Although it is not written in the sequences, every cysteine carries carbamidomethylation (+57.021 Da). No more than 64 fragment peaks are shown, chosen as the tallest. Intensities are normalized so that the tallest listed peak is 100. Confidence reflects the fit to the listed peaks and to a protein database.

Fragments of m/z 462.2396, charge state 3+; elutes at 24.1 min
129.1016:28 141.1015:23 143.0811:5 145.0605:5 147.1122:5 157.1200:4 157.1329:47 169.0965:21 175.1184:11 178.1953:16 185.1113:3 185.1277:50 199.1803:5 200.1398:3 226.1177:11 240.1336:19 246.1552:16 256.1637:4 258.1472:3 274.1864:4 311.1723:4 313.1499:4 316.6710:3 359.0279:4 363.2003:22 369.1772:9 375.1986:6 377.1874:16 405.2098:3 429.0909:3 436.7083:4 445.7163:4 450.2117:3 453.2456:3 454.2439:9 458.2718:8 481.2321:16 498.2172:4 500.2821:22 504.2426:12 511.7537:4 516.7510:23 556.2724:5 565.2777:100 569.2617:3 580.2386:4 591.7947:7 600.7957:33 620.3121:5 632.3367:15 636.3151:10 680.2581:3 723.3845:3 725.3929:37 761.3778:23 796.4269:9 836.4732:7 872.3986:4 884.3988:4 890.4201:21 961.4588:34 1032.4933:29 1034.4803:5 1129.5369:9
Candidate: LAAPAAEEKEEAR (confidence 0.99)
Calculated monoisotopic mass: 1383.6994 Da
Mass error: -1.8 ppm
Intensity explained: 69%
Cleavages seen: 12 of 12
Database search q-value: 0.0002
Protein match: Large neutral amino acids transporter small subunit 1 (SLC7A5, Q01650)
Species: Homo sapiens
Cleavage: one end was not made by the enzyme
Marked peaks: 141.1015 internal AP-28; 143.0811 internal AA; 157.1329 a2; 169.0965 internal AP; 175.1184 y1; 185.1277 b2; 240.1336 internal AAP; 246.1552 y2; 256.1637 b3; 311.1723 internal AAPA; 316.6710 y5^2; 369.1772 internal PAAE; 375.1986 y3; 377.1874 y10^3; 436.7083 y7-18^2; 445.7163 y7^2; 481.2321 y8^2; 498.2172 internal PAAEE; 504.2426 y4; 516.7510 y9^2; 556.2724 y10-18^2; 565.2777 y10^2; 591.7947 y11-18^2; 600.7957 y11^2; 632.3367 y5; 636.3151 y12^2; 761.3778 y6; 890.4201 y7; 961.4588 y8; 1032.4933 y9; 1129.5369 y10

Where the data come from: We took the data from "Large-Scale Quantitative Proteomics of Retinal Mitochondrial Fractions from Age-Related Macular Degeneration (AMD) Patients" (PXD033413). Sample from Homo sapiens. Conditions of this sample: material: retinal pigment epithelium, organelle-enriched fraction; clinical group: early AMD (Minnesota Grading System stage 2). Digest: trypsin. These spectra were measured on Orbitrap Fusion Lumos.